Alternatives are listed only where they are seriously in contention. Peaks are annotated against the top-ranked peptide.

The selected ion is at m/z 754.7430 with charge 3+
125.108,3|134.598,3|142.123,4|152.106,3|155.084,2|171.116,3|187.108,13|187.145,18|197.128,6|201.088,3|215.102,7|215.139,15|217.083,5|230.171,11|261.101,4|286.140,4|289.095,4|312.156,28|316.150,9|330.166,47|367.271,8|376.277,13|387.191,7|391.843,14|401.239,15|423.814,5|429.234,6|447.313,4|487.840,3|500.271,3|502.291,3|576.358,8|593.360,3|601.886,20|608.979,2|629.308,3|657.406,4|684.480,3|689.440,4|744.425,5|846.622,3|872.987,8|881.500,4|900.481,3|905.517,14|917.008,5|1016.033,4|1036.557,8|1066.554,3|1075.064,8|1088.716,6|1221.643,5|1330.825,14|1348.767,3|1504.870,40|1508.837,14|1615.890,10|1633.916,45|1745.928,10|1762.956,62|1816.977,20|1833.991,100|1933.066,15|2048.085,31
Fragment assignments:
mz,ion
376.277,y1 +K[+229.1629]
367.271,y2^2+ +K[+229.1629]
846.622,y3 +L
423.814,y3^2+
487.840,y4^2+ +Q
1088.716,y5 +N
601.886,y6^2+ +N
1330.825,y7 +Q
1504.870,y8 +C[+71.0371]
1633.916,y9 +E
1762.956,y10 +E
1833.991,y11 +A
1933.066,y12 +V
2048.085,y13 +D
1075.064,y14^2+ +T
215.139,b2 +LT
330.166,b3 +D
429.234,b4 +V
500.271,b5 +A
629.308,b6 +E
657.406,y7-NH3^2+
744.425,y8-NH3^2+
1615.890,y9-H2O
1745.928,y10-NH3
872.987,y10-H2O^2+
1816.977,y11-NH3
1016.033,y13-NH3^2+
1066.554,y14-NH3^2+
197.128,b2-H2O
312.156,b3-H2O
187.145,a2
401.239,a4
187.108,DV-CO internal
201.088,AE internal
215.102,DV internal
217.083,TD internal
286.140,DVA internal
316.150,TDV internal
387.191,TDVA internal
230.171,intact tag
Possible identities:
1) LTDVAEEC[+71.0371]QNNQLK[+229.1629]K[+229.1629] [99%]
Molecular formula: C90[13C]8H166N24[15N]2O32S
Theoretical neutral mass: 2261.2091 Da
Error: -0.9 ppm
Matched intensity: 84%
Neutral mass: 2261.207 Da
Order not fixed by the main ion series: none

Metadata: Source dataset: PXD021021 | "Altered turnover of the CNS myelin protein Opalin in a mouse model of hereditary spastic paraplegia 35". Biological source: Mus musculus. Conditions of this sample: material: brain myelin; mixed conditions: wild type and FA2H knockout at 6, 13 and 17 months. Protease used: trypsin. Recorded on LTQ Orbitrap Velos. The peak lists were processed by MaxQuant, which moves fragments of known charge to their 1+ m/z.